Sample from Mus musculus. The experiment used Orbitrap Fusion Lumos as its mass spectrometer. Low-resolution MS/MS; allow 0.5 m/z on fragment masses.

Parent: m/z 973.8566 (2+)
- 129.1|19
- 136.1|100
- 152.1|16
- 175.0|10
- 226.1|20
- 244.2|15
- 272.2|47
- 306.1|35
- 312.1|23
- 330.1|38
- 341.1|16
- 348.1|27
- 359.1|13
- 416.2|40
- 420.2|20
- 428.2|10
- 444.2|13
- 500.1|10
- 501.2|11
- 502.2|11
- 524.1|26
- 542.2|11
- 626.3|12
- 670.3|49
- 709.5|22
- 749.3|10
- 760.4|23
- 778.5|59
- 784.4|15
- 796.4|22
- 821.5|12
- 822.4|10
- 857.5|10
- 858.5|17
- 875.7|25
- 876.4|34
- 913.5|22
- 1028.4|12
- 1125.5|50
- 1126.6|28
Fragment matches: 272.2 y2 +PR, 670.3 y6, 784.4 y7 +N, 913.5 y8 +E, 1028.4 y9 +D, 1125.5 y10 +P, 244.2 b2 +DK, 359.1 b3 +D, 226.1 b2-H2O, 341.1 b3-H2O, 428.2 b4-H3PO4, 1126.6 y10 M+1
Proposed peptide: DKDS[+79.9663]S[+79.9663]EPDENPATEPR, probability 0.99
Chemical formula: C71H113N21O39P2; Mass error: +0.3 ppm; Share of listed intensity explained: 31%; Bonds covered: 8 of 15; Protein match: Hepatic and glial cell adhesion molecule (Hepacam, Q640R3); Location: 317-332; Protein's organism: Mus musculus; Order not fixed by the main ion series: D1-K2, S4-E6, P11-E14, P15-R16